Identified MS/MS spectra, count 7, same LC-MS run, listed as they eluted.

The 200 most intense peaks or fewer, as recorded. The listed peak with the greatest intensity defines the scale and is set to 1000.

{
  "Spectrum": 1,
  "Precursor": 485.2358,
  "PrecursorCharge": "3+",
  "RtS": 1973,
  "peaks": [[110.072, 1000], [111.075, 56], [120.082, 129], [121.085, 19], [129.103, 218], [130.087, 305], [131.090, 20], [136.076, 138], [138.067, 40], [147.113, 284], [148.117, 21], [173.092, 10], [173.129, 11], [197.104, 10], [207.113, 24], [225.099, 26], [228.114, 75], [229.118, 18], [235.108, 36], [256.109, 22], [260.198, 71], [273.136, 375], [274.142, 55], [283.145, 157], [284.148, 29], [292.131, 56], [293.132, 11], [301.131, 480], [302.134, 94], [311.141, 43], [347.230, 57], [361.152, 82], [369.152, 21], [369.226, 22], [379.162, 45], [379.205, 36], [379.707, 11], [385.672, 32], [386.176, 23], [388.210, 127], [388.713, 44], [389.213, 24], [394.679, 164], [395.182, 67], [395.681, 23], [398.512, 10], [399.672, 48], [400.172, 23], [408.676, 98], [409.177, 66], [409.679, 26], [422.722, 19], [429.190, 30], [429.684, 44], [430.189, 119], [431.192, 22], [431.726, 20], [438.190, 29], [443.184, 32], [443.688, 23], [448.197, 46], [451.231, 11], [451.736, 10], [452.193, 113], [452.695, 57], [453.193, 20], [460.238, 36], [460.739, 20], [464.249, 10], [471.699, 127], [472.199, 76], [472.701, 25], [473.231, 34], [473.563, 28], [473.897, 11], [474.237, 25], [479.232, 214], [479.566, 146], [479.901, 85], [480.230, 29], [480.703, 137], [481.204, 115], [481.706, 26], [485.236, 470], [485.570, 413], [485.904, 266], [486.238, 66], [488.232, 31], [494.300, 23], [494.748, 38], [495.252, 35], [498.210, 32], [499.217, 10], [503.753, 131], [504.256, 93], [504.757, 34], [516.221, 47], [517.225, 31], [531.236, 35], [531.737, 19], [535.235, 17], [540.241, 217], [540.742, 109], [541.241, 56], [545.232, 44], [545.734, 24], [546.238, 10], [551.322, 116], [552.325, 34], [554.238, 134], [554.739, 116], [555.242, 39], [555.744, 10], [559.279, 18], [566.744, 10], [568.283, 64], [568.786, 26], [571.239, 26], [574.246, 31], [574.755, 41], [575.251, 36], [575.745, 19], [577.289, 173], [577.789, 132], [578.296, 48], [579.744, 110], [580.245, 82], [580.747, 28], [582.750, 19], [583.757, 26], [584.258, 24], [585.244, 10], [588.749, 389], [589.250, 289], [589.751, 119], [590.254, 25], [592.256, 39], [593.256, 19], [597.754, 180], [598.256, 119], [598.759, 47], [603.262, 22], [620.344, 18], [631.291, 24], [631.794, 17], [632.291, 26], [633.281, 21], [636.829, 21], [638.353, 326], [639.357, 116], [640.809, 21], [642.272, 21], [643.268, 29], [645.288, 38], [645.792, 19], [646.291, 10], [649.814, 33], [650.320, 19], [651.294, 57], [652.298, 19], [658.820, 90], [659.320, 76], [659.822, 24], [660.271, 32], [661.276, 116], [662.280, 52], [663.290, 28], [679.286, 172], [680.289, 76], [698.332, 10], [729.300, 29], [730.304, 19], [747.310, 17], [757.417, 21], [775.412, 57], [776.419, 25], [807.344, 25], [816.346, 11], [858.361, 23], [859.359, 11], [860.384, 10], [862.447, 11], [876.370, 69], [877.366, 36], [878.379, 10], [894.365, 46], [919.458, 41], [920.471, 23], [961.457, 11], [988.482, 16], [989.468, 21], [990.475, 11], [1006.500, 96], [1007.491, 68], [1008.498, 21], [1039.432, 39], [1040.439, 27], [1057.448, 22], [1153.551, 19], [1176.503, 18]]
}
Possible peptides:
1. HYFSGSHSGFSIK [0.99]
Modified residues: none
Calculated monoisotopic mass: 1452.6786 Da
Bond coverage: 12 of 12
Observed mass: 1452.686 Da
Fragment assignments: 147.11 y1, 260.20 y2, 347.23 y3, 494.30 y4, 551.32 y5, 638.35 y6, 775.41 y7, 388.21 y7++, 862.45 y8, 431.73 y8++, 919.46 y9, 460.24 y9++, 1006.50 y10, 503.75 y10++, 577.29 y11++, 658.82 y12++, 301.13 b2, 448.20 b3, 535.24 b4, 592.26 b5, 679.29 b6, 816.35 b7, 408.68 b7++, 452.19 b8++, 480.70 b9++, 554.24 b10++, 597.75 b11++, 129.10 y1-H2O, 130.09 y1-NH3, 620.34 y6-H2O, 379.21 y7-H2O++, 422.72 y8-H2O++, 451.23 y9-H2O++, 988.48 y10-H2O, 989.47 y10-NH3, 494.75 y10-H2O++, 568.28 y11-H2O++, 649.81 y12-H2O++, 430.19 b3-H2O, 574.25 b5-H2O, 661.28 b6-H2O, 399.67 b7-H2O++, 443.18 b8-H2O++, 471.70 b9-H2O++, 545.23 b10-H2O++, 588.75 b11-H2O++, 645.29 b12-H2O++, 273.14 a2, 651.29 a6, 479.23 precursor-H2O+++, 485.24 precursor+++, 197.10 internal-SH-CO, 207.11 internal-FS-CO, 225.10 internal-SH, 235.11 internal-FS, 283.15 internal-YF-CO, 292.13 internal-FSG, 311.14 internal-YF, 369.15 internal-SGSH, 379.16 internal-FSGS, 429.19 internal-HSGF, 110.07 immonium H, 120.08 immonium F, 136.08 immonium Y, 111.08 immonium H M+1, 121.09 immonium F M+1, 131.09 y1-NH3 M+1, 148.12 y1 M+1, 274.14 a2 M+1, 284.15 internal-YF-CO M+1, 293.13 internal-FSG M+1, 302.13 b2 M+1, 379.71 y7-H2O++ M+1, 388.71 y7++ M+1, 389.21 y7++ M+2, 400.17 b7-H2O++ M+1, 409.18 b7++ M+1, 409.68 b7++ M+2, 431.19 b3-H2O M+1, 443.69 b8-H2O++ M+1, 451.74 y9-H2O++ M+1, 452.70 b8++ M+1, 453.19 b8++ M+2, 460.74 y9++ M+1, 472.20 b9-H2O++ M+1, 472.70 b9-H2O++ M+2, 479.57 precursor-H2O+++ M+1, 479.90 precursor-H2O+++ M+2, 481.20 b9++ M+1, 481.71 b9++ M+2, 485.57 precursor+++ M+1, 485.90 precursor+++ M+2, 486.24 precursor+++ M+3, 495.25 y10-H2O++ M+1, 504.26 y10++ M+1, 504.76 y10++ M+2, 545.73 b10-H2O++ M+1, 546.24 b10-H2O++ M+2, 552.33 y5 M+1, 554.74 b10++ M+1, 555.24 b10++ M+2, 555.74 b10++ M+3, 568.79 y11-H2O++ M+1, 577.79 y11++ M+1, 578.30 y11++ M+2, 589.25 b11-H2O++ M+1, 589.75 b11-H2O++ M+2, 590.25 b11-H2O++ M+3, 593.26 b5 M+1, 598.26 b11++ M+1, 598.76 b11++ M+2, 639.36 y6 M+1, 645.79 b12-H2O++ M+1, 646.29 b12-H2O++ M+2, 650.32 y12-H2O++ M+1, 652.30 a6 M+1, 659.32 y12++ M+1, 659.82 y12++ M+2, 662.28 b6-H2O M+1, 680.29 b6 M+1, 776.42 y7 M+1, 990.48 y10-NH3 M+1

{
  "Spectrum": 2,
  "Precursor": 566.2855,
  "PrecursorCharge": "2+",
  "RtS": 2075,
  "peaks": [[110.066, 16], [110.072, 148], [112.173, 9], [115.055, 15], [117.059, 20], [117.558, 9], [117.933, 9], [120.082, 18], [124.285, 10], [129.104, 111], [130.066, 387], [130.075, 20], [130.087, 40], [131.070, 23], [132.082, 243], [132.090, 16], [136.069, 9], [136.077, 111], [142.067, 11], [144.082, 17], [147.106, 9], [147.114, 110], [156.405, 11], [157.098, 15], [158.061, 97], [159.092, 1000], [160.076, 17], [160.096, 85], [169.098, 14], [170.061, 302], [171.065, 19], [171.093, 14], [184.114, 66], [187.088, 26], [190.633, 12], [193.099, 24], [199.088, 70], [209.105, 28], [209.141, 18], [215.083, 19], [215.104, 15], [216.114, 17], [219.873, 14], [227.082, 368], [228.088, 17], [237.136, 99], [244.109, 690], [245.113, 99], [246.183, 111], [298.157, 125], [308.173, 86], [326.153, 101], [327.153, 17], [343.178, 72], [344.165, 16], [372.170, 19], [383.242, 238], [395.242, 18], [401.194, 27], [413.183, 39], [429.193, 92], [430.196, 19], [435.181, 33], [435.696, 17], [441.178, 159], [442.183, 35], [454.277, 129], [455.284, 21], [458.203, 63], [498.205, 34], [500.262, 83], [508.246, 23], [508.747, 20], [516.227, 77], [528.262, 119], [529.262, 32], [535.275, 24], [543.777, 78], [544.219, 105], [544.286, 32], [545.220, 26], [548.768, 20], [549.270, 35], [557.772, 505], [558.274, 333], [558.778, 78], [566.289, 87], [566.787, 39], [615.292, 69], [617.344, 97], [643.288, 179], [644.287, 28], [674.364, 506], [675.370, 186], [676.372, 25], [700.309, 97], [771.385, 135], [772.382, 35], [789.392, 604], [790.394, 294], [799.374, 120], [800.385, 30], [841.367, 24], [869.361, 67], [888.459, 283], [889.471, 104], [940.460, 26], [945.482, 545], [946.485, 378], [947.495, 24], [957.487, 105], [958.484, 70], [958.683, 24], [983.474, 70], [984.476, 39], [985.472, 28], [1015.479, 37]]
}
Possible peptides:
1. WGVDGYAHVK [0.99]
Modified residues: none
Calculated monoisotopic mass: 1130.5509 Da
Bond coverage: 9 of 9
Observed mass: 1130.556 Da
Fragment assignments: 147.11 y1, 246.18 y2, 383.24 y3, 454.28 y4, 617.34 y5, 674.36 y6, 789.39 y7, 888.46 y8, 945.48 y9, 244.11 b2, 343.18 b3, 458.20 b4, 129.10 y1-H2O, 130.09 y1-NH3, 771.39 y7-H2O, 216.11 a2, 557.77 precursor-NH3++, 566.29 precursor++, 157.10 internal-GV, 209.11 internal-AH, 209.14 internal-HV-CO, 215.10 internal-VD, 237.14 internal-HV, 308.17 internal-AHV, 372.17 internal-YAH, 429.19 internal-GYAH, 110.07 immonium H, 136.08 immonium Y, 159.09 immonium W, 160.10 immonium W M+1, 245.11 b2 M+1, 430.20 internal-GYAH M+1, 455.28 y4 M+1, 558.27 precursor-NH3++ M+1, 558.78 precursor-NH3++ M+2, 566.79 precursor++ M+1, 675.37 y6 M+1, 676.37 y6 M+2, 790.39 y7 M+1, 946.49 y9 M+1, 947.50 y9 M+2

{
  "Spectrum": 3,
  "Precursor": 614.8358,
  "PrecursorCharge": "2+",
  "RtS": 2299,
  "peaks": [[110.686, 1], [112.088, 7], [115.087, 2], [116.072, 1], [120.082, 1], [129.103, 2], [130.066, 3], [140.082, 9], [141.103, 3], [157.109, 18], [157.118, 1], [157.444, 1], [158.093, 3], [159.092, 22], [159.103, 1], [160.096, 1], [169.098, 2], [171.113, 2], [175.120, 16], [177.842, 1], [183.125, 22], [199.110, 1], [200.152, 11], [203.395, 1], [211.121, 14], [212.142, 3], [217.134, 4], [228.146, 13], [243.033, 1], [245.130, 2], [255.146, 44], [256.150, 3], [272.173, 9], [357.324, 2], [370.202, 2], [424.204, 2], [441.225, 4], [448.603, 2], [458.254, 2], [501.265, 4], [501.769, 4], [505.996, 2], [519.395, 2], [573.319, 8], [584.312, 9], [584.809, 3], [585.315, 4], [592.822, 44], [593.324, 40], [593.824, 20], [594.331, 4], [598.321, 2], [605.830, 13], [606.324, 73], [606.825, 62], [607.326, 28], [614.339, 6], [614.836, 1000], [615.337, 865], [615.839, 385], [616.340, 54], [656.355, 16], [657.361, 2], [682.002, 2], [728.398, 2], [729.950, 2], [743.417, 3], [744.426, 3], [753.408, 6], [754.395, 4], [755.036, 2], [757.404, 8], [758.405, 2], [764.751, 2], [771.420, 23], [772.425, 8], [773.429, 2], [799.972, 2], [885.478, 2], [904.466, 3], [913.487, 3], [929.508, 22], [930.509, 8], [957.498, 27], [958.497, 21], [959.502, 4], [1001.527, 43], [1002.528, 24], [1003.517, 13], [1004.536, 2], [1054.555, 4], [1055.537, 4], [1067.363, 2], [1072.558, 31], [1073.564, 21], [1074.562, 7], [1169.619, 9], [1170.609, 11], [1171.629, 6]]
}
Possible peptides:
1. RAPFTPTWPR [0.99]
Modified residues: none
Calculated monoisotopic mass: 1227.6513 Da
Bond coverage: 8 of 9
Observed mass: 1227.657 Da
Fragment assignments: 175.12 y1, 272.17 y2, 458.25 y3, 656.36 y5, 757.40 y6, 904.47 y7, 1001.53 y8, 501.27 y8++, 1072.56 y9, 228.15 b2, 573.32 b5, 771.42 b7, 957.50 b8, 1054.56 b9, 157.11 y1-H2O, 158.09 y1-NH3, 255.15 y2-NH3, 441.23 y3-NH3, 370.20 y6-H2O++, 1055.54 y9-NH3, 211.12 b2-NH3, 753.41 b7-H2O, 754.40 b7-NH3, 200.15 a2, 929.51 a8, 605.83 precursor-H2O++, 606.32 precursor-NH3++, 614.84 precursor++, 141.10 internal-AP-CO, 169.10 internal-AP, 171.11 internal-TP-CO, 199.11 internal-TP, 217.13 internal-PF-CO, 245.13 internal-PF, 112.09 immonium R-NH3, 120.08 immonium F, 159.09 immonium W, 160.10 immonium W M+1, 256.15 y2-NH3 M+1, 501.77 y8++ M+1, 606.83 precursor-NH3++ M+1, 607.33 precursor-NH3++ M+2, 615.34 precursor++ M+1, 615.84 precursor++ M+2, 616.34 precursor++ M+3, 657.36 y5 M+1, 758.41 y6 M+1, 772.43 b7 M+1, 773.43 b7 M+2, 930.51 a8 M+1, 958.50 b8 M+1, 959.50 b8 M+2, 1002.53 y8 M+1, 1073.56 y9 M+1, 1074.56 y9 M+2

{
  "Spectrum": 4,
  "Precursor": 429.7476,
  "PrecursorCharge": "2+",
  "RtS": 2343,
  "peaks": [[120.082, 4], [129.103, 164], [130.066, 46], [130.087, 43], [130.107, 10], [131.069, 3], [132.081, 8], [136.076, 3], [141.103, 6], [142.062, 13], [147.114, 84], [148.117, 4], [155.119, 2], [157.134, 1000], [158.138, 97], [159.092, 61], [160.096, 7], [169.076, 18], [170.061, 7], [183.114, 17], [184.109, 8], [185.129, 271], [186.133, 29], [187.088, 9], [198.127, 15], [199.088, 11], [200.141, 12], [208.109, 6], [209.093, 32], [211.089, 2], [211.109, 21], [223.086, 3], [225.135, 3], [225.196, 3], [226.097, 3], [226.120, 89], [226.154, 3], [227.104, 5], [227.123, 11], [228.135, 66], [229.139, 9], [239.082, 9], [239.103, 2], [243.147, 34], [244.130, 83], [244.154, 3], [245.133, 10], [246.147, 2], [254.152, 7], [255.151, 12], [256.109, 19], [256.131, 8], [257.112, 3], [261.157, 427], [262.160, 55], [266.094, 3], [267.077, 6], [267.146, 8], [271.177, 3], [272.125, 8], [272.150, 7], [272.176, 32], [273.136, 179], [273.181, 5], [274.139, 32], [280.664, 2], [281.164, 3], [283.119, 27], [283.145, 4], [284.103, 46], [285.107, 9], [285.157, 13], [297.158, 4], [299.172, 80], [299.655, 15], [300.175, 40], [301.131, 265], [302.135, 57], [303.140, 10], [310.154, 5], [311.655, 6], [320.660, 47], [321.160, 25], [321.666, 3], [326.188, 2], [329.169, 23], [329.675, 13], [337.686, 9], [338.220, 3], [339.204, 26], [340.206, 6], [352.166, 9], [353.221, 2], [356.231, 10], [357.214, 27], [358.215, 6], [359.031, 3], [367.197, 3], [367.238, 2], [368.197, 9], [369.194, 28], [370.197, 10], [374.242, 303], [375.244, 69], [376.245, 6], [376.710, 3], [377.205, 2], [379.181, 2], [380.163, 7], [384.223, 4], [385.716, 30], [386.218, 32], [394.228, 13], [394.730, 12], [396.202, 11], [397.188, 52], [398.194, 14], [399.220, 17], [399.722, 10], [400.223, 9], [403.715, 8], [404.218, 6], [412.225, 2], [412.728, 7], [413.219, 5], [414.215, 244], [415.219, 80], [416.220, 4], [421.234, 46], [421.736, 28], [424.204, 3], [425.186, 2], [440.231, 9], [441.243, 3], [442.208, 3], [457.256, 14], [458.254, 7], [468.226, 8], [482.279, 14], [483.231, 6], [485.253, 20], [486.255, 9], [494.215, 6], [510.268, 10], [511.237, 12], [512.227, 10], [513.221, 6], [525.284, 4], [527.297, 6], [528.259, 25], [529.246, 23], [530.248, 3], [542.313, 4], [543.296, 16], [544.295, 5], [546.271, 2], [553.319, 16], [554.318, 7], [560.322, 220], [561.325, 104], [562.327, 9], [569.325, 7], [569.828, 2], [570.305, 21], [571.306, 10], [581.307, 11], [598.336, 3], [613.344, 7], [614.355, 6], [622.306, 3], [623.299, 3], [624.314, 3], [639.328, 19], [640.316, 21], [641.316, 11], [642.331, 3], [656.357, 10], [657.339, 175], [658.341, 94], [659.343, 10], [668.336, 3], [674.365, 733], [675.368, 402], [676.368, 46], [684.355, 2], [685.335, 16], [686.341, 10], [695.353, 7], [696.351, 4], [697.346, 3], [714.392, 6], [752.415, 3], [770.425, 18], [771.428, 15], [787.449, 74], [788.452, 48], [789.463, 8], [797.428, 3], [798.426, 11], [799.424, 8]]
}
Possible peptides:
1. ALNWLNK [0.99]
Modified residues: none
Calculated monoisotopic mass: 857.4759 Da
Bond coverage: 6 of 6
Observed mass: 857.481 Da
Fragment assignments: 147.11 y1, 261.16 y2, 374.24 y3, 560.32 y4, 280.66 y4++, 674.37 y5, 337.69 y5++, 787.45 y6, 394.23 y6++, 185.13 b2, 299.17 b3, 485.25 b4, 598.34 b5, 129.10 y1-H2O, 130.09 y1-NH3, 243.15 y2-H2O, 244.13 y2-NH3, 356.23 y3-H2O, 357.21 y3-NH3, 542.31 y4-H2O, 543.30 y4-NH3, 272.15 y4-NH3++, 657.34 y5-NH3, 329.17 y5-NH3++, 770.43 y6-NH3, 385.72 y6-NH3++, 281.16 b3-H2O, 468.23 b4-NH3, 581.31 b5-NH3, 695.35 b6-NH3, 157.13 a2, 271.18 a3, 457.26 a4, 421.23 precursor-NH3++, 200.14 internal-LN-CO, 228.14 internal-LN, 272.18 internal-WL-CO, 273.14 internal-NW-CO, 300.18 internal-WL, 301.13 internal-NW, 414.22 internal-LNW, 527.30 internal-LNWL, 528.26 internal-NWLN, 159.09 immonium W, 130.11 y1-H2O M+1, 148.12 y1 M+1, 158.14 a2 M+1, 160.10 immonium W M+1, 186.13 b2 M+1, 229.14 internal-LN M+1, 245.13 y2-NH3 M+1, 262.16 y2 M+1, 273.18 internal-WL-CO M+1, 274.14 internal-NW-CO M+1, 302.14 internal-NW M+1, 303.14 internal-NW M+2, 358.22 y3-NH3 M+1, 375.24 y3 M+1, 376.25 y3 M+2, 394.73 y6++ M+1, 415.22 internal-LNW M+1, 416.22 internal-LNW M+2, 421.74 precursor-NH3++ M+1, 486.26 b4 M+1, 544.30 y4-NH3 M+1, 561.33 y4 M+1, 562.33 y4 M+2, 658.34 y5-NH3 M+1, 659.34 y5-NH3 M+2, 675.37 y5 M+1, 676.37 y5 M+2, 696.35 b6-NH3 M+1, 771.43 y6-NH3 M+1, 788.45 y6 M+1

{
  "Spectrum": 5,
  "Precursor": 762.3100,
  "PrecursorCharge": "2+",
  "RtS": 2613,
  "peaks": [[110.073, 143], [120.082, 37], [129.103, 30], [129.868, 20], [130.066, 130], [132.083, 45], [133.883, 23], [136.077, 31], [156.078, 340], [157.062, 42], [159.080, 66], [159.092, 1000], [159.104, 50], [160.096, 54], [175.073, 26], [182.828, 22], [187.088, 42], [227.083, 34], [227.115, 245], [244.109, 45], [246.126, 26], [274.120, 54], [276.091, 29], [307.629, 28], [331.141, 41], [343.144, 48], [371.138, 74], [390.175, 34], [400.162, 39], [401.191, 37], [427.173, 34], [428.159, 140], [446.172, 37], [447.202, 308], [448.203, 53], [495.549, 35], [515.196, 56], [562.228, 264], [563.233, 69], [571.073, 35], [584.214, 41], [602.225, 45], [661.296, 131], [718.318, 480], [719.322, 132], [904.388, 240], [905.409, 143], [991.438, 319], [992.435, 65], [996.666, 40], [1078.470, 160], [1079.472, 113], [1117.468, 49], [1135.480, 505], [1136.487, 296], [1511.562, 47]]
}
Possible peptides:
1. N[Deamidated]SWGSSWGVDGYAH [0.90]
Modified residues: deamidation on N1
Calculated monoisotopic mass: 1522.6113 Da
Bond coverage: 11 of 13
Observed mass: 1522.605 Da
Fragment assignments: 156.08 y1, 227.12 y2, 390.18 y3, 447.20 y4, 562.23 y5, 661.30 y6, 718.32 y7, 904.39 y8, 991.44 y9, 1078.47 y10, 1135.48 y11, 446.17 b4, 1117.47 y11-H2O, 371.14 b3-H2O, 428.16 b4-H2O, 515.20 b5-H2O, 602.23 b6-H2O, 175.07 a2, 244.11 internal-WG, 246.13 internal-SW-CO, 274.12 internal-SW, 331.14 internal-SWG, 110.07 immonium H, 136.08 immonium Y, 159.09 immonium W, 160.10 immonium W M+1, 448.20 y4 M+1, 563.23 y5 M+1, 719.32 y7 M+1, 992.44 y9 M+1, 1079.47 y10 M+1, 1136.49 y11 M+1

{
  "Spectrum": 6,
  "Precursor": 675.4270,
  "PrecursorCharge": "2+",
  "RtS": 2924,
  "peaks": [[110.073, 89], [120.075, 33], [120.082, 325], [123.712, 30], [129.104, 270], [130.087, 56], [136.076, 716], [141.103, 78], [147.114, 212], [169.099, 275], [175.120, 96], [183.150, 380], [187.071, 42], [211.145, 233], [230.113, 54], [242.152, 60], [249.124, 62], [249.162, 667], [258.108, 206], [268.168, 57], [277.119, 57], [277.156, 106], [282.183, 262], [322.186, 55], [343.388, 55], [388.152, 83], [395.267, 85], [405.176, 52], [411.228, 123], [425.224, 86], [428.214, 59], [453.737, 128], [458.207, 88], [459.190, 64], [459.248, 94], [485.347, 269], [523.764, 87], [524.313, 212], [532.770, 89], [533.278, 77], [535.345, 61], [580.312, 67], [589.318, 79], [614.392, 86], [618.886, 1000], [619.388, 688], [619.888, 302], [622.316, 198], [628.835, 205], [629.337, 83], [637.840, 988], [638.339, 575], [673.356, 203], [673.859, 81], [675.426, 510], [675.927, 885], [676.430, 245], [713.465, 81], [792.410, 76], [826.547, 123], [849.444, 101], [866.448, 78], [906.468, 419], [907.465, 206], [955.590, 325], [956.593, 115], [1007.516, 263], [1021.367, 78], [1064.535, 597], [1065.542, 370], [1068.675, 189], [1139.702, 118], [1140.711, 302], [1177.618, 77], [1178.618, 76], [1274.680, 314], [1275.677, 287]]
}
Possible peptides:
1. IPALELVEPIKK [0.99]
Modified residues: none
Calculated monoisotopic mass: 1348.8330 Da
Bond coverage: 9 of 11
Observed mass: 1348.839 Da
Fragment assignments: 147.11 y1, 485.35 y4, 614.39 y5, 713.47 y6, 826.55 y7, 955.59 y8, 1068.68 y9, 1139.70 y10, 618.89 y11++, 211.15 b2, 282.18 b3, 395.27 b4, 524.31 b5, 129.10 y1-H2O, 130.09 y1-NH3, 183.15 a2, 675.43 precursor++, 411.23 internal-PALE, 619.39 y11++ M+1, 619.89 y11++ M+2, 956.59 y8 M+1

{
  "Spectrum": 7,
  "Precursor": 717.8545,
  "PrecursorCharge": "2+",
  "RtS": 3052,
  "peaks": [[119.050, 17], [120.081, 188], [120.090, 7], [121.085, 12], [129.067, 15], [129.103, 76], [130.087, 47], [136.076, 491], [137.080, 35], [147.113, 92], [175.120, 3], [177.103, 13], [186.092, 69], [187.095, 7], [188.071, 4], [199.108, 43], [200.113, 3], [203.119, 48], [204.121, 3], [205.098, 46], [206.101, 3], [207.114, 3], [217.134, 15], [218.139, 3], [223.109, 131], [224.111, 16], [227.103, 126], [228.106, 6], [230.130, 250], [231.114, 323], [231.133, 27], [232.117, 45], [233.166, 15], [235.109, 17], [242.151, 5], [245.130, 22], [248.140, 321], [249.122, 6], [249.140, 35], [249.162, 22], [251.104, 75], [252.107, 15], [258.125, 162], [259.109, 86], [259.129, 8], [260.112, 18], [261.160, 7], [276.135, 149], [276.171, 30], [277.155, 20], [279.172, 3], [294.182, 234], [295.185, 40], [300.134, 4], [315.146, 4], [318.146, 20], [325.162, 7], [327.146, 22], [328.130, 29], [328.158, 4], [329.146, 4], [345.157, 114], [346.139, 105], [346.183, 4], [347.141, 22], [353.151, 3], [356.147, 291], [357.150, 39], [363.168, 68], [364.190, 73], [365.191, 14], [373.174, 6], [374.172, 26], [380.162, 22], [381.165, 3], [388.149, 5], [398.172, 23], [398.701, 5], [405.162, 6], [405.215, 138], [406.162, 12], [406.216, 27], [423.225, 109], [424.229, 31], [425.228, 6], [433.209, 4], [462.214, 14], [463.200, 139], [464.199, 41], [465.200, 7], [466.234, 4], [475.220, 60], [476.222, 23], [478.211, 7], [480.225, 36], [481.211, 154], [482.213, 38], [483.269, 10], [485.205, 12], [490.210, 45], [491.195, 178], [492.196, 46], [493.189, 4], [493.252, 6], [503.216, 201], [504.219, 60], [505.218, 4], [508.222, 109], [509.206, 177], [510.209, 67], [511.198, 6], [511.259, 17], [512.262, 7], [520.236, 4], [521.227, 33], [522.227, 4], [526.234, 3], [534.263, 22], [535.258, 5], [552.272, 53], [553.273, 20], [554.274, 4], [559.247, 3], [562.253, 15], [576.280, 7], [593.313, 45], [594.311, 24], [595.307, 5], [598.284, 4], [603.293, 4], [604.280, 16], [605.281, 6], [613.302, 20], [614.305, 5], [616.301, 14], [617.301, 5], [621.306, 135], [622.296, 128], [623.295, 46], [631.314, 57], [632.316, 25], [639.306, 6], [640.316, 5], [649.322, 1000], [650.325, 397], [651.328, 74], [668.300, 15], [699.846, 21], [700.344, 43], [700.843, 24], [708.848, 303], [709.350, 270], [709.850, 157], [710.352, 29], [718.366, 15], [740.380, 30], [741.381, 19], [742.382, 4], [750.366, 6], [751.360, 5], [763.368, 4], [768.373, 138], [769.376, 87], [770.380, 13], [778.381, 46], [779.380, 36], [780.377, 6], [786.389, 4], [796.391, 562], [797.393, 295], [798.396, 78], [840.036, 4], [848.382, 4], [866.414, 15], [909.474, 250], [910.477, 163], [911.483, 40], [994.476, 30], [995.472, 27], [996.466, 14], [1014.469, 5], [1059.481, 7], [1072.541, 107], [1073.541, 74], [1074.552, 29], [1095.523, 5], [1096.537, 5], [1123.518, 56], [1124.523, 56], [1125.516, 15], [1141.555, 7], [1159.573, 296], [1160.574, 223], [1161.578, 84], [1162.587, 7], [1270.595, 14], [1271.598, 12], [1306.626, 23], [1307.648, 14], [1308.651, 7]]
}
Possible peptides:
1. QFSYLFPEEFK [0.99]
Modified residues: none
Calculated monoisotopic mass: 1433.6867 Da
Bond coverage: 9 of 10
Observed mass: 1433.694 Da
Fragment assignments: 147.11 y1, 294.18 y2, 423.23 y3, 552.27 y4, 649.32 y5, 325.16 y5++, 796.39 y6, 398.70 y6++, 909.47 y7, 1072.54 y8, 1159.57 y9, 276.14 b2, 363.17 b3, 526.23 b4, 786.39 b6, 129.10 y1-H2O, 130.09 y1-NH3, 276.17 y2-H2O, 277.16 y2-NH3, 405.22 y3-H2O, 534.26 y4-H2O, 631.31 y5-H2O, 778.38 y6-H2O, 1141.56 y9-H2O, 258.13 b2-H2O, 259.11 b2-NH3, 345.16 b3-H2O, 346.14 b3-NH3, 508.22 b4-H2O, 509.21 b4-NH3, 621.31 b5-H2O, 622.30 b5-NH3, 768.37 b6-H2O, 866.41 b7-NH3, 994.48 b8-H2O, 1123.52 b9-H2O, 248.14 a2, 708.85 precursor-H2O++, 199.11 internal-PE-CO, 207.11 internal-FS-CO, 217.13 internal-FP-CO, 223.11 internal-SY-CO, 227.10 internal-PE, 233.17 internal-LF-CO, 235.11 internal-FS, 245.13 internal-FP, 251.10 internal-SY, 261.16 internal-LF, 356.15 internal-PEE, 364.19 internal-SYL, 374.17 internal-FPE, 380.16 internal-FSY-H2O, 388.15 internal-EEF-H2O, 398.17 internal-FSY, 406.16 internal-EEF, 503.22 internal-FPEE, 511.26 internal-FSYL, 120.08 immonium F, 136.08 immonium Y, 121.09 immonium F M+1, 137.08 immonium Y M+1, 200.11 internal-PE-CO M+1, 218.14 internal-FP-CO M+1, 224.11 internal-SY-CO M+1, 228.11 internal-PE M+1, 252.11 internal-SY M+1, 259.13 b2-H2O M+1, 260.11 b2-NH3 M+1, 295.19 y2 M+1, 347.14 b3-NH3 M+1, 357.15 internal-PEE M+1, 365.19 internal-SYL M+1, 381.17 internal-FSY-H2O M+1, 406.22 y3-H2O M+1, 424.23 y3 M+1, 425.23 y3 M+2, 504.22 internal-FPEE M+1, 505.22 internal-FPEE M+2, 510.21 b4-NH3 M+1, 512.26 internal-FSYL M+1, 553.27 y4 M+1, 554.27 y4 M+2, 623.30 b5-NH3 M+1, 632.32 y5-H2O M+1, 650.33 y5 M+1, 651.33 y5 M+2, 709.35 precursor-H2O++ M+1, 709.85 precursor-H2O++ M+2, 710.35 precursor-H2O++ M+3, 769.38 b6-H2O M+1, 770.38 b6-H2O M+2, 779.38 y6-H2O M+1, 780.38 y6-H2O M+2, 797.39 y6 M+1, 798.40 y6 M+2, 910.48 y7 M+1, 911.48 y7 M+2, 995.47 b8-H2O M+1, 996.47 b8-H2O M+2, 1073.54 y8 M+1, 1074.55 y8 M+2, 1124.52 b9-H2O M+1, 1160.57 y9 M+1, 1161.58 y9 M+2, 1162.59 y9 M+3

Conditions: Species sampled: Homo sapiens. Fragmented using HCD.